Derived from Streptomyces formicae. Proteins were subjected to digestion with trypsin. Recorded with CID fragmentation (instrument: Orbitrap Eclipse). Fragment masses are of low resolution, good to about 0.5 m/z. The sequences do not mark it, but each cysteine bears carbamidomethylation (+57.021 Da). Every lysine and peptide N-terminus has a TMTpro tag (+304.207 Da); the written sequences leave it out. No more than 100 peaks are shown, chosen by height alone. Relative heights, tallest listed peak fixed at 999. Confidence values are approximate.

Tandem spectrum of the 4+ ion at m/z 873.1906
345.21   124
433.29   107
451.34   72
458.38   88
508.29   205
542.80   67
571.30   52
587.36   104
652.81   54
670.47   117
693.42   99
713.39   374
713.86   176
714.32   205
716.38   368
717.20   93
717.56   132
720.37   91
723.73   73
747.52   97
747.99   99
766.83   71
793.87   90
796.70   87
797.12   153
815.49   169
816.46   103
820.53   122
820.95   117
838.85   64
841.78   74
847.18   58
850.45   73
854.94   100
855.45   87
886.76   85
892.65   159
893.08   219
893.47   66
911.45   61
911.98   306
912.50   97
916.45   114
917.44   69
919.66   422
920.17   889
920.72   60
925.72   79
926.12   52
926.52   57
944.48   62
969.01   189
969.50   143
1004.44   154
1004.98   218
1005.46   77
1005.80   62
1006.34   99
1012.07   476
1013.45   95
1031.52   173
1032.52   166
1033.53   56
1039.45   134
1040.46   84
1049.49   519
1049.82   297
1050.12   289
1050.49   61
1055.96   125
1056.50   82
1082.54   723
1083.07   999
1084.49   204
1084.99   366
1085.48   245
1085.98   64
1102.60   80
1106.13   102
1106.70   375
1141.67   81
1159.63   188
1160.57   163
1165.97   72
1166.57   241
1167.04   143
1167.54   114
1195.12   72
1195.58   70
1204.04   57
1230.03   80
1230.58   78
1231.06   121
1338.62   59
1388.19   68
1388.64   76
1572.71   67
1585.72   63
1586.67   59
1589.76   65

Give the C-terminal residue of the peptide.
Arginine, symbol R.

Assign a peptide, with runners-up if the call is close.
QPPSGELAGQRPWIDACYGADTVEEIVAR 0.99

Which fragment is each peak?
  345.21 y3
  433.29 b1
  458.38 y4
  587.36 y5
  713.39 b11(2+)
  716.38 y6
  717.20 y6+i
  815.49 y7
  816.46 y7+i
  854.94 b13(2+)
  911.98 b14(2+)
  916.45 y8
  917.44 y8+i
  969.01 b15(2+)
  1004.98 b16(2+)
  1013.45 b7 or y9-H2O
  1031.52 y9
  1084.99 b17(2+)
  1102.60 y10
  1141.67 b9
  1159.63 y11
  1160.57 y11+i
  1204.04 y21(2+)
  1338.62 b22(2+)
  1388.64 y25(2+)

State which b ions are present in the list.
b1, b9, b11, b13, b14, b15, b16, b17 and b22.

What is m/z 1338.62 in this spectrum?
mz=1338.62; ion=b22(2+); description=the first 22 residues (QPPSGELAGQRPWIDACYGADT), charge 2+

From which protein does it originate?
3-hydroxyisobutyryl-CoA hydrolase (KY5_7616, A0A291QMC7), residues 218 to 246.

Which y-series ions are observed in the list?
y3, y4, y5, y6, y7, y8, y9, y10, y11, y21 and y25.